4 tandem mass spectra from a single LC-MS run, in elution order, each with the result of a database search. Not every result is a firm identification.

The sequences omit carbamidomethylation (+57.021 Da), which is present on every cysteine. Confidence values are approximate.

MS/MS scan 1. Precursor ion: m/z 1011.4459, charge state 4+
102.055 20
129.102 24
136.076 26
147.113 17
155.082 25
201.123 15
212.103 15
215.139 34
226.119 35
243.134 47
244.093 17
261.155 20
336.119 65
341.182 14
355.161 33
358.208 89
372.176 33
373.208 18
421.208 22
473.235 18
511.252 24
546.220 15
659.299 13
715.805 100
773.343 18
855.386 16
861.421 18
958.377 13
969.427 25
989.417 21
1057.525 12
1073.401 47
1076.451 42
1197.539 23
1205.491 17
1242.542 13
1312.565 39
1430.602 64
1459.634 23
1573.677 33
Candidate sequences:
1. IEELDQENEAALENGIKNEENTEPGAESSENADDPNK (90%)
Peak identities: y1 (147.11); y2 (261.16); y3 (358.21); y4 (473.24); y6 (659.30); y7 (773.34); y9 (989.42); y10 (1076.45); y11 (1205.49); y14 (1430.60); y14 2+ (715.81); b2 (243.13); b3 (372.18); b11 (1242.54); y1-H2O (129.10); y3-NH3 (341.18); a2 (215.14); int. PG (155.08); int. PN (212.10); int. PGA (226.12); int. DQ (244.09); int. EPGA (355.16); imm(E) (102.06)

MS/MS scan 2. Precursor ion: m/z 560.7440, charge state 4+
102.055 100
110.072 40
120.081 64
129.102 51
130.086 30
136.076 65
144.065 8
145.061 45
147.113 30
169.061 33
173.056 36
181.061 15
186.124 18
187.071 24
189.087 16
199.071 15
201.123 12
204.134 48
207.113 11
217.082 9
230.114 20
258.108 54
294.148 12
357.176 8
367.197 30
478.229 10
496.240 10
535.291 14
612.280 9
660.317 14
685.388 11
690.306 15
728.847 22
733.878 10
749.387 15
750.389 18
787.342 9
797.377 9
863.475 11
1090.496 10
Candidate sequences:
1. (+43.01)-EDTEEHHLRDYFEEYGK (99%)
Peak identities: y1 (147.11); y2 (204.13); y3 (367.20); y4 (496.24); y10 2+ (660.32); y11 2+ (728.85); y12 2+ (797.38); b1 (173.06); y1-H2O (129.10); y1-NH3 (130.09); y2-H2O (186.12); y4-H2O (478.23); a1 (145.06); int. DT-CO (189.09); int. DT-H2O (199.07); int. DT (217.08); imm(E) (102.06); imm(H) (110.07); imm(F) (120.08); imm(Y) (136.08)

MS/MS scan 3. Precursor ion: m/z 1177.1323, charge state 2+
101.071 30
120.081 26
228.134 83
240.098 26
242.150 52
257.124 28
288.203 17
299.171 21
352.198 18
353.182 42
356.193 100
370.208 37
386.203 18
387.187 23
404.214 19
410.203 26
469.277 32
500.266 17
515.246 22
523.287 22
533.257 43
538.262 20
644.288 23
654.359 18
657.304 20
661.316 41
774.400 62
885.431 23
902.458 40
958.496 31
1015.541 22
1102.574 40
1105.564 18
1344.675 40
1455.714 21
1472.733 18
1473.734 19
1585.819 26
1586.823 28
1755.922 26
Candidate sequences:
1. VQQLQGLLQNQSLQLQEQEK at M+1 (90%)
Peak identities: y3 (404.21); y4 (533.26); y5 (661.32); y6 (774.40); y7 (902.46); y8 (1015.54); y9 (1102.57); y11 (1344.68); y12 (1472.73); y13 (1585.82); y15 (1755.92); b2 (228.13); b3 (356.19); b4 (469.28); b6 (654.36); y3-H2O (386.20); y3-NH3 (387.19); y4-H2O (515.25); y5-NH3 (644.29); y7-NH3 (885.43); y12-NH3 (1455.71); int. QL (242.15); int. QQ (257.12); int. LQG (299.17); int. QQL (370.21); imm(Q) (101.07); y12 M+1 (1473.73); y13 M+1 (1586.82)

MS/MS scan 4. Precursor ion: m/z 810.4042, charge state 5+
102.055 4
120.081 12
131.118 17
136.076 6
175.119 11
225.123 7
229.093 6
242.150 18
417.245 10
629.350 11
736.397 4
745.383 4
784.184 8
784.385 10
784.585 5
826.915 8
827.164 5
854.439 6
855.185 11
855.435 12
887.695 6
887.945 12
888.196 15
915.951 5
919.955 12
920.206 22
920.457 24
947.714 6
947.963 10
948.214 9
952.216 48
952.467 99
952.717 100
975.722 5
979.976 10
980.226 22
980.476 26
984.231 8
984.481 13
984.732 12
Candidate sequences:
1. LQEEMLQREEAENTLQSFRQDVDNASLARLDLER at M+1 (60%)
2. none of these (40%)
Peak identities: y1 (175.12); y3 (417.25); y11 2+ (629.35); y13 2+ (736.40); y22 3+ (854.44); b2 (242.15); b2-NH3 (225.12); imm(E) (102.06); imm(F) (120.08)

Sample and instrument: Sample organism: Homo sapiens. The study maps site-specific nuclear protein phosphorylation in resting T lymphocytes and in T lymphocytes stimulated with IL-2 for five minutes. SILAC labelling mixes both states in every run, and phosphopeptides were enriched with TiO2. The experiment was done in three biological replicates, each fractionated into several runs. The sample: material: T lymphocyte nuclei; extract: TiO2 phosphopeptide enrichment; silac mix: resting vs IL-2 stimulated 5 min. Proteolysis: trypsin. Method used for fragmentation: HCD.